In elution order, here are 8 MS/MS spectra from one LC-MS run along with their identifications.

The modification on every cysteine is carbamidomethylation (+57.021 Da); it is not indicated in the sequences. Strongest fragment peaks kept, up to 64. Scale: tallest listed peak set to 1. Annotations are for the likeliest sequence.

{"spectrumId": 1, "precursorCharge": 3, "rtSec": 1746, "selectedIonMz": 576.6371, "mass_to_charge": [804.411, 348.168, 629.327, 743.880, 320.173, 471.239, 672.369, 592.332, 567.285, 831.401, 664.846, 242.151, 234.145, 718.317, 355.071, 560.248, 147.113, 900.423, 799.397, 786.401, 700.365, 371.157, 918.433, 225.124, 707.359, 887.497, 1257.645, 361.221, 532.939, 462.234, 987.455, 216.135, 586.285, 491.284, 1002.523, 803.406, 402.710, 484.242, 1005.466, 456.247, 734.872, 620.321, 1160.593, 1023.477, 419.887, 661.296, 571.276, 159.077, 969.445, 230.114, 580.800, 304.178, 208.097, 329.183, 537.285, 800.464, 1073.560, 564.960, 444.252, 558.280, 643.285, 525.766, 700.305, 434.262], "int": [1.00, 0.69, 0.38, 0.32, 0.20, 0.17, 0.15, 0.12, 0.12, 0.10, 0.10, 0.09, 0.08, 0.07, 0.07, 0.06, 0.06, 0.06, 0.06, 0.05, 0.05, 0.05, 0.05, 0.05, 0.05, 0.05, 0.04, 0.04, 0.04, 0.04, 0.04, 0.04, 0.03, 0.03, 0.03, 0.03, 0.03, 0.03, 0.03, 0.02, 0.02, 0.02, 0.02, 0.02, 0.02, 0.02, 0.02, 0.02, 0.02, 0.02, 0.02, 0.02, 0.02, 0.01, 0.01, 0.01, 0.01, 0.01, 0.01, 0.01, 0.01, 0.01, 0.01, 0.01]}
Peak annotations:
361.221	y3 +VSR
672.369	y6 +PVD
800.464	y7 +K
887.497	y8 +S
444.252	y8(2+)
1002.523	y9 +D
1073.560	y10 +A
537.285	y10(2+)
1160.593	y11 +S
580.800	y11(2+)
1257.645	y12 +P
629.327	y12(2+)
664.846	y13(2+) +A
700.365	y14(2+) +A
743.880	y15(2+) +S
242.151	b2 +LQ
329.183	b3 +S
230.114	y4-NH3(2+)
620.321	y12-H2O(2+)
734.872	y15-H2O(2+)
799.397	y16-NH3(2+)
225.124	b2-NH3
371.157	int PSAD
586.285	int PSADSK
Interpretation: LQSAAPSADSKPVDVSR
Est. probability: 0.99
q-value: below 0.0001; Measured neutral mass: 1726.889 Da

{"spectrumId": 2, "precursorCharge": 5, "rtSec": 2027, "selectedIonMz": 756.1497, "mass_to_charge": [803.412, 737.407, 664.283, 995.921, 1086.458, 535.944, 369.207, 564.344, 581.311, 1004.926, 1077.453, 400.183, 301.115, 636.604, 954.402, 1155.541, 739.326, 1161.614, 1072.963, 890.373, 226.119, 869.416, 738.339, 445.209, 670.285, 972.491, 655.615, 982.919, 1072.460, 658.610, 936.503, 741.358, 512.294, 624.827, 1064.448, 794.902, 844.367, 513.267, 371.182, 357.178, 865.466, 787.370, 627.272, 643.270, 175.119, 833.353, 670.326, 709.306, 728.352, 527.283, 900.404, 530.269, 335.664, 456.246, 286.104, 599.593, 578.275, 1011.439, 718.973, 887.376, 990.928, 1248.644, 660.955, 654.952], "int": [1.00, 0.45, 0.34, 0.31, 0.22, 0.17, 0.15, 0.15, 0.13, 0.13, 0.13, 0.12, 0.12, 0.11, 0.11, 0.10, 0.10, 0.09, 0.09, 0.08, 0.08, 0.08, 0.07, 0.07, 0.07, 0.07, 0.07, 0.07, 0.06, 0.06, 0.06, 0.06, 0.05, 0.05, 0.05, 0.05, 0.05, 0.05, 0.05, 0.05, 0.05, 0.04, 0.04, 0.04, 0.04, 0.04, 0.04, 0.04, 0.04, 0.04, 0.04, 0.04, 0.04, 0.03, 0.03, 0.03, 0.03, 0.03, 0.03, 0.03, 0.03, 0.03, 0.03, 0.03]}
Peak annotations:
175.119	y1 +R
512.294	y4 +SIH
737.407	y6 +PQ
369.207	y6(2+)
865.466	y7 +Q
936.503	y8 +A
1161.614	y10 +PQ
581.311	y10(2+)
1248.644	y11 +S
624.827	y11(2+)
803.412	y14(2+) +PPY
535.944	y14(3+)
900.404	b8
833.353	b15(2+)
890.373	b16(2+) +N
954.402	b17(2+) +Q
636.604	b17(3+)
1004.926	b18(2+) +T
670.285	b18(3+)
1086.458	b19(2+) +Y
794.902	y14-NH3(2+)
286.104	b3-H2O
995.921	b18-H2O(2+)
1077.453	b19-H2O(2+)
226.119	int PQ
445.209	int PPYS
Interpretation: SSEPVREDSSGMHHENQTYPPYSPQAQPQSIHR
Est. probability: 0.90
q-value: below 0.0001; Protein: Zona occludens protein 1 (Tjp1, A0A9J7JLA0); Measured neutral mass: 3775.712 Da

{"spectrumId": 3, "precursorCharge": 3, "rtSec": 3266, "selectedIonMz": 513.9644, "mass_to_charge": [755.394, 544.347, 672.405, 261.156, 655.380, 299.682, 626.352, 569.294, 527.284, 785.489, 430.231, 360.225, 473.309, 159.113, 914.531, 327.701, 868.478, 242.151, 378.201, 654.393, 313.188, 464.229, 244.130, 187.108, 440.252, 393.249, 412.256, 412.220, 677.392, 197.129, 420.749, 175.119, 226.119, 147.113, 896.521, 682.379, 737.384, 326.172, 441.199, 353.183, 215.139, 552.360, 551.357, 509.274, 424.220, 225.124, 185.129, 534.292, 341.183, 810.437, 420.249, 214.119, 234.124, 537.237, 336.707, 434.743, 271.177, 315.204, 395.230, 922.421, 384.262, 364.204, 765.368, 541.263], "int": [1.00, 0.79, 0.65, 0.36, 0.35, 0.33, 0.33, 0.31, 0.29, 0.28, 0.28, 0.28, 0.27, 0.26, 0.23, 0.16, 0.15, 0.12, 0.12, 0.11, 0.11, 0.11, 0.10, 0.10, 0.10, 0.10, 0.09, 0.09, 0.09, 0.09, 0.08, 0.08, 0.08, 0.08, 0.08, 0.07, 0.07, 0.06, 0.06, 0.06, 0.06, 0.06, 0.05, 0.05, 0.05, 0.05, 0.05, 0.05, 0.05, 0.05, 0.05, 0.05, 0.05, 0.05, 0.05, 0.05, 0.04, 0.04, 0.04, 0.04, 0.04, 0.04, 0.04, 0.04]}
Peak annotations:
147.113	y1 +K
261.156	y2 +N
360.225	y3 +V
473.309	y4 +L
544.347	y5 +A
672.405	y6 +Q
336.707	y6(2+)
785.489	y7 +I
393.249	y7(2+)
914.531	y8 +E
677.392	y12(2+)
187.108	b2 +SV
315.204	b3 +K
430.231	b4 +D
527.284	b5 +P
626.352	b6 +V
755.394	b7 +E
378.201	b7(2+)
868.478	b8 +I
434.743	b8(2+)
534.292	b10(2+) +QA
244.130	y2-NH3
655.380	y6-NH3
896.521	y8-H2O
412.220	b4-H2O
509.274	b5-H2O
737.384	b7-H2O
159.113	a2
185.129	int AL
197.129	int PV
214.119	int VN
242.151	int IQ
313.188	int IQA
326.172	int PVE
341.183	int KDP
412.256	int QALV
440.252	int VKDP
441.199	int DPVE
Interpretation: SVKDPVEIQALVNK
Est. probability: 0.99
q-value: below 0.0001; Measured neutral mass: 1538.871 Da

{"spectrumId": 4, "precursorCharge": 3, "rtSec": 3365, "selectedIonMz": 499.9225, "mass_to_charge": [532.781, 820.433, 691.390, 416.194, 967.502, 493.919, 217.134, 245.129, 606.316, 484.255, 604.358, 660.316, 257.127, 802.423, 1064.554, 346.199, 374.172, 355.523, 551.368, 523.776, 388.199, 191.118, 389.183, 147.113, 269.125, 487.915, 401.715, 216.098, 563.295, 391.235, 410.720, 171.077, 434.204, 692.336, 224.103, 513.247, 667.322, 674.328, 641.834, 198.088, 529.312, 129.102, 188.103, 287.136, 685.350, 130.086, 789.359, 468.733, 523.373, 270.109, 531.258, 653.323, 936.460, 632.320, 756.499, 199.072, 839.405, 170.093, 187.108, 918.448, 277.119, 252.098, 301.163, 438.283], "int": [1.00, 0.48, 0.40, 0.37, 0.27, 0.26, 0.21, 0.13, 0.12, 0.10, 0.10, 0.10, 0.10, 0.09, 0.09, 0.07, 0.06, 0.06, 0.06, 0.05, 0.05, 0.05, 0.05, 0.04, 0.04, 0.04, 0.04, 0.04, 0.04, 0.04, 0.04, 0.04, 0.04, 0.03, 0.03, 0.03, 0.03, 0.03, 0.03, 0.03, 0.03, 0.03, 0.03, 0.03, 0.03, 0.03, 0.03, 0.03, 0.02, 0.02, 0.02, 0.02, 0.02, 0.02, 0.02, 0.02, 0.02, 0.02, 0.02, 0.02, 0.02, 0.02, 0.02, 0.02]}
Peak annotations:
147.113	y1 +K
391.235	y3 +PF
604.358	y5 +GR
691.390	y6 +S
346.199	y6(2+)
820.433	y7 +E
410.720	y7(2+)
967.502	y8 +F
484.255	y8(2+)
1064.554	y9 +P
532.781	y9(2+)
606.316	y10(2+) +F
641.834	y11(2+) +A
685.350	y12(2+) +S
216.098	b2 +QS
287.136	b3 +A
434.204	b4 +F
531.258	b5 +P
129.102	y1-H2O
130.086	y1-NH3
802.423	y7-H2O
401.715	y7-H2O(2+)
523.776	y9-H2O(2+)
198.088	b2-H2O
199.072	b2-NH3
269.125	b3-H2O
270.109	b3-NH3
416.194	b4-H2O
513.247	b5-H2O
660.316	b6-H2O
789.359	b7-H2O
667.322	b12-H2O(2+)
188.103	a2
493.919	prec-H2O(3+)
217.134	int FP-CO
245.129	int FP
277.119	int FE
301.163	int SGR
374.172	int PFE
674.328	int PFESGR
Interpretation: QSAFPFESGRPFK
Est. probability: 0.99
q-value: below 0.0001; Measured neutral mass: 1496.746 Da

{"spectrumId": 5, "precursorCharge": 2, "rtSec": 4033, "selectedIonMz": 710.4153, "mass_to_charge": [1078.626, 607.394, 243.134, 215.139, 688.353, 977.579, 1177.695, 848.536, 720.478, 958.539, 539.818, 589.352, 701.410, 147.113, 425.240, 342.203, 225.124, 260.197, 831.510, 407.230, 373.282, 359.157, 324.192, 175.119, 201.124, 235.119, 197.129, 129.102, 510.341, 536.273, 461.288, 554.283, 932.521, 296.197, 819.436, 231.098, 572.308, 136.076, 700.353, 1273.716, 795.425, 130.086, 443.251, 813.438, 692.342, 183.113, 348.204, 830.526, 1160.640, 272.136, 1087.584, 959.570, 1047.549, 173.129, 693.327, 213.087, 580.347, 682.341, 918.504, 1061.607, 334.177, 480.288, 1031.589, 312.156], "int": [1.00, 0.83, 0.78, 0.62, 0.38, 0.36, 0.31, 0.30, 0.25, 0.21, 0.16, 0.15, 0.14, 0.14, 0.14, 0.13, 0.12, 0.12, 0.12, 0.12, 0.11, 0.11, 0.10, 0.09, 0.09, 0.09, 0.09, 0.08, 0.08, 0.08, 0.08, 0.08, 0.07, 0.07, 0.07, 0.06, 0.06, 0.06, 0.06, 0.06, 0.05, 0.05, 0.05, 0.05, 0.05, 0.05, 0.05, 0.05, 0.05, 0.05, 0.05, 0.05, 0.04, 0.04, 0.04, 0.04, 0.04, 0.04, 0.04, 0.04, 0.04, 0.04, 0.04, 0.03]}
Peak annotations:
147.113	y1 +K
260.197	y2 +L
373.282	y3 +L
510.341	y4 +H
607.394	y5 +P
720.478	y6 +L
848.536	y7 +Q
977.579	y8 +E
1078.626	y9 +T
539.818	y9(2+)
1177.695	y10 +V
589.352	y10(2+)
243.134	b2 +EL
342.203	b3 +V
443.251	b4 +T
700.353	b6 +EQ
813.438	b7 +L
1047.549	b9 +PH
1160.640	b10 +L
1273.716	b11 +L
129.102	y1-H2O
130.086	y1-NH3
831.510	y7-NH3
959.570	y8-H2O
480.288	y8-H2O(2+)
1061.607	y9-NH3
580.347	y10-H2O(2+)
225.124	b2-H2O
324.192	b3-H2O
425.240	b4-H2O
554.283	b5-H2O
682.341	b6-H2O
795.425	b7-H2O
572.308	b10-NH3(2+)
215.139	a2
701.410	prec-H2O(2+)
173.129	int VT-CO
183.113	int VT-H2O
201.124	int VT
213.087	int TE-H2O
231.098	int TE
235.119	int PH
348.204	int LPH
359.157	int TEQ
461.288	int LPHL
Interpretation: ELVTEQLPHLLK
Est. probability: 0.99
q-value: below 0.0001; Measured neutral mass: 1418.816 Da

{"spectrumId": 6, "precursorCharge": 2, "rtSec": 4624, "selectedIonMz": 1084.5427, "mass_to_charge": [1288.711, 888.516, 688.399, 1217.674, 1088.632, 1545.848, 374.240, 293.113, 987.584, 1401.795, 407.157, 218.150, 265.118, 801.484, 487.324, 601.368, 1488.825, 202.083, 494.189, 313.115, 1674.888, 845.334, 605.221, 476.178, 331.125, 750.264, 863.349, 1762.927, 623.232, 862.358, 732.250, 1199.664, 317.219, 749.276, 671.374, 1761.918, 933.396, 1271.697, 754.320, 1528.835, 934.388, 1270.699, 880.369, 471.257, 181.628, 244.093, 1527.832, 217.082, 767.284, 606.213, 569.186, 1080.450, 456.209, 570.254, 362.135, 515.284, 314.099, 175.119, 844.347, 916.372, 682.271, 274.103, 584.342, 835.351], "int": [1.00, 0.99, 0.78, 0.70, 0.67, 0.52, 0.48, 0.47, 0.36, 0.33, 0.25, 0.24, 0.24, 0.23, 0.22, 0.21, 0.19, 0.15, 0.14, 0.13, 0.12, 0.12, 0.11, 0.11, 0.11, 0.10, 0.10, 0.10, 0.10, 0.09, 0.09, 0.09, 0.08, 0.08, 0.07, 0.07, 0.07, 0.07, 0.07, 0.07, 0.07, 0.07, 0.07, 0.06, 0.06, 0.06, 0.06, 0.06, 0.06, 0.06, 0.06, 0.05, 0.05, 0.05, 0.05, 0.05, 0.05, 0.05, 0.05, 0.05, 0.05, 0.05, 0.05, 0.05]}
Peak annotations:
218.150	y2 +AK
317.219	y3 +V
374.240	y4 +G
487.324	y5 +L
601.368	y6 +N
688.399	y7 +S
801.484	y8 +I
888.516	y9 +S
987.584	y10 +V
1088.632	y11 +T
1217.674	y12 +E
1288.711	y13 +A
1401.795	y14 +L
1488.825	y15 +S
1545.848	y16 +G
1674.888	y17 +E
1761.918	y18 +S
293.113	b2 +YE
407.157	b3 +N
494.189	b4 +S
623.232	b5 +E
767.284	b7 +GS
880.369	b8 +L
1080.450	b10 +AE
584.342	y6-NH3
671.374	y7-NH3
1199.664	y12-H2O
1270.699	y13-H2O
1271.697	y13-NH3
1527.832	y16-H2O
1528.835	y16-NH3
476.178	b4-H2O
605.221	b5-H2O
749.276	b7-H2O
750.264	b7-NH3
862.358	b8-H2O
863.349	b8-NH3
933.396	b9-H2O
934.388	b9-NH3
265.118	a2
202.083	int NS
217.082	int SE
244.093	int EN
274.103	int SEG
313.115	int ENS-H2O
331.125	int ENS
1762.927	y18 isotope
Interpretation: YENSEGSLAETVSISNLGVAK
Est. probability: 0.99
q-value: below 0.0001; Measured neutral mass: 2167.071 Da

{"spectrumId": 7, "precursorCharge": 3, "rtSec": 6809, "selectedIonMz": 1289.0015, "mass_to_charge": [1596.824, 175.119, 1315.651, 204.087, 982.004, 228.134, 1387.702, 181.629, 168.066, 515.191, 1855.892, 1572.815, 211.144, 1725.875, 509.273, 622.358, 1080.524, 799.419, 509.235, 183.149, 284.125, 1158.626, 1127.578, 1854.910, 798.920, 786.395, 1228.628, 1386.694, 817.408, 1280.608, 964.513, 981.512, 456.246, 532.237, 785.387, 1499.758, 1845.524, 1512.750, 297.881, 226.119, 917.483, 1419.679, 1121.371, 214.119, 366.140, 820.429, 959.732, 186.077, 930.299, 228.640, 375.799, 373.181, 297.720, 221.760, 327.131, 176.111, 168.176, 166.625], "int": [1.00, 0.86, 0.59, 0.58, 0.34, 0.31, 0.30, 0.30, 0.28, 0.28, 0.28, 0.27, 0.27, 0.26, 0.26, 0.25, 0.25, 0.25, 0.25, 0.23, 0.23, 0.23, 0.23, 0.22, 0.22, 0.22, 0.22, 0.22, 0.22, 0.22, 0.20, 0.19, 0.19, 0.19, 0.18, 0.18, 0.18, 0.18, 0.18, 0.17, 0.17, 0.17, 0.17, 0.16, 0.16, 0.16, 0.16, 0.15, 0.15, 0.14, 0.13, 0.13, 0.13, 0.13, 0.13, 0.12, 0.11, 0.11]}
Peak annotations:
509.273	y4
622.358	y5 +L
964.513	y8 +QDV
1127.578	y9 +Y
1228.628	y10 +T
1315.651	y11 +S
1386.694	y12 +A
1596.824	y14 +PL
798.920	y14(2+)
1725.875	y15 +E
1854.910	y16 +E
1158.626	b11
786.395	b15(2+)
785.387	b8-H2O
284.125	int PAD
456.246	int VNLE
799.419	y14(2+) isotope
1387.702	y12 isotope
Interpretation: VPADTFTALKNPNAMLVNLEEPLASTYQDVLYQAK
Est. probability: 0.90
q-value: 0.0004; Measured neutral mass: 3863.983 Da

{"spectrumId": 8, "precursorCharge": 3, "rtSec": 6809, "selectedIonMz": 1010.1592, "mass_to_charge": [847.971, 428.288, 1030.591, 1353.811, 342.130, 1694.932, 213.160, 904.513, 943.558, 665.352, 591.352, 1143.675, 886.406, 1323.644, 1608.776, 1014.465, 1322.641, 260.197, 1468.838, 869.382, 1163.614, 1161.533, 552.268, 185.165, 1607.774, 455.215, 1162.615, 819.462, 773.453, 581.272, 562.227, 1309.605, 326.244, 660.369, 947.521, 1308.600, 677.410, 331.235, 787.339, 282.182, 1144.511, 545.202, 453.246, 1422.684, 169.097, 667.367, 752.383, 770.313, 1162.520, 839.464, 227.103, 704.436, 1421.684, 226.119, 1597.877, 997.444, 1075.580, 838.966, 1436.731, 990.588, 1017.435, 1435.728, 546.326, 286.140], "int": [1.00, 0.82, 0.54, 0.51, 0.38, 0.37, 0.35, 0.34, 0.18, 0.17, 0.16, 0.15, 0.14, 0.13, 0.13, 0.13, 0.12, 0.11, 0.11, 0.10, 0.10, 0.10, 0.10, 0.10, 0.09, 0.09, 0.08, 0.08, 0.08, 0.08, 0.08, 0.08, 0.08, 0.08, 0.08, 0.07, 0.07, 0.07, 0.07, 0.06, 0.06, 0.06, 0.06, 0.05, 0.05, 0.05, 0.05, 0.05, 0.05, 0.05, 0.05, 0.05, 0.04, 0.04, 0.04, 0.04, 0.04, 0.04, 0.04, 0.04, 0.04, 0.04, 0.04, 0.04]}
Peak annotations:
260.197	y2 +LK
331.235	y3 +A
428.288	y4 +P
591.352	y5 +Y
704.436	y6 +L
819.462	y7 +D
947.521	y8 +Q
1075.580	y9 +Q
1162.615	y10 +S
1322.641	y11 +C
1435.728	y12 +L
1607.774	y14 +GD
562.227	b5
787.339	b7 +PQ
886.406	b8 +V
1014.465	b9 +Q
1161.533	b10 +F
1308.600	b11 +F
1421.684	b12 +I
545.202	b5-NH3
770.313	b7-NH3
869.382	b8-NH3
997.444	b9-NH3
1144.511	b10-NH3
282.182	int PAL
286.140	int IGD
453.246	int PQVQ
1163.614	y10 isotope
1309.605	b11 isotope
1323.644	y11 isotope
1422.684	b12 isotope
1436.731	y12 isotope
1608.776	y14 isotope
Interpretation: QGFDNPQVQFFIGDLCSQQDLYPALK
Est. probability: 0.99
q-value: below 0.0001; Measured neutral mass: 3027.456 Da
Probable co-eluting peptide: VLLPEDPLISGLLNSQALK, 2+, precursor 1010.59. Ions: b2 213.160, b3 326.244, y5 546.326, y6 660.369, b6 667.367, y7 773.453, y9 943.558, b9 990.588, y10 1030.591, y11 1143.675, y13 1353.811, y14 1468.838, y15 1597.877, y16 1694.932

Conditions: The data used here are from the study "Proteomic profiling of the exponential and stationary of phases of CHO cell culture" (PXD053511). This one is from Cricetulus griseus. Recorded for this sample: strain: CHO-K1GS (non-antibody producing); material: cell pellet; medium: CD FortiCHO with 4 mM L-glutamine; treatment: cycloheximide before harvest; dose: 100 µg/ml for 5 min; time: 96 h (exponential phase). Peptides were generated by digestion with trypsin. Precursors were fragmented using HCD; instrument: Orbitrap Eclipse.